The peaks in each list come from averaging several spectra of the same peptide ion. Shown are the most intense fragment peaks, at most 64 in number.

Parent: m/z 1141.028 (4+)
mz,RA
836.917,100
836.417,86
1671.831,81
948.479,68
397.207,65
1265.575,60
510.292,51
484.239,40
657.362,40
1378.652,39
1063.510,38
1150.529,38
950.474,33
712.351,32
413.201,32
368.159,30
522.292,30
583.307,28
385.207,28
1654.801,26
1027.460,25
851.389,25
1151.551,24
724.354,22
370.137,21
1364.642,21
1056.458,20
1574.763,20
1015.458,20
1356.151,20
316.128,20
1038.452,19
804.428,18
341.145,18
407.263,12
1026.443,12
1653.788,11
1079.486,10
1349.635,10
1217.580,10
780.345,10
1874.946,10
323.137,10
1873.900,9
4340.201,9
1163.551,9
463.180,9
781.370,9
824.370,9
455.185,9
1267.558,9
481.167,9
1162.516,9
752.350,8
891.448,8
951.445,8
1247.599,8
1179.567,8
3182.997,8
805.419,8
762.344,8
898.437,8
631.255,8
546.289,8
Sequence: GFYPSDIAVEWESNGQPENNYK[Hex]TTPPVLDSDGSFFLYSK - very strong, 99%
PTMs: a hexose on K22
Molecular formula: C207H294N46O71
Calculated monoisotopic mass: 4560.0809 Da
Matched intensity: 76%
Residues the ladder does not order: G1-Y3, P4-I7, E12-S13, N14-K22, P26-V27, L28-D29, Y37-K39
Ion assignments:
316.128 int. EW
323.137 int. PEN-H2O
341.145 int. PEN
368.159 b3
397.207 y3
407.263 int. PPVL
413.201 int. PSDI
455.185 int. PENN
463.180 int. YPSD
484.239 int. PSDIA
510.292 y4
522.292 int. PPVLD
583.307 int. PSDIAV
657.362 y5
752.350 a7
762.344 b7-H2O
780.345 b7
804.428 y6
805.419 y6 M+1
836.417 y15++
836.917 y15++ M+1
851.389 b8
891.448 y7
948.479 y8
950.474 b9
1027.460 y26+++
1063.510 y9
1079.486 b10
1150.529 y10
1151.551 y10 M+1
1247.599 b11-H2O
1265.575 b11
1378.652 y12
1574.763 y14
1653.788 y15-H2O
1654.801 y15-NH3
1671.831 y15
1873.900 y17

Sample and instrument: Spectra were acquired by HCD fragmentation.